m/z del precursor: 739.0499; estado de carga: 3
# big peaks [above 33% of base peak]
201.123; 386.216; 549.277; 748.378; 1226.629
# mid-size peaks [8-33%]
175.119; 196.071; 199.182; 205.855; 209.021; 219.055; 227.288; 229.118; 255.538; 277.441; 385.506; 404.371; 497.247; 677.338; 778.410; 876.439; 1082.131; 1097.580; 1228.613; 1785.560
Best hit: DIILREDLEELQAQYPNR
Confidence in the match: 0.99
Calculated mass: 2214.1281 Da; Intensity explained: 72%; Backbone bonds with an ion: 9 of 17; Measured neutral mass: 2214.128 Da
Annotation:
mz,ion
175.119,y1
201.123,a2
229.118,b2
386.216,y3
549.277,y4
677.338,y5
748.378,y6
876.439,y7
1097.580,b9
1226.629,b10

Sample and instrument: Species: Mus musculus. Sample conditions: material: heart mitochondria; extract: digitonin, BN-PAGE gel slices. The proteins had been digested by trypsin. Instrument = Q Exactive. The software merged each recognised isotope cluster into one peak at charge 1.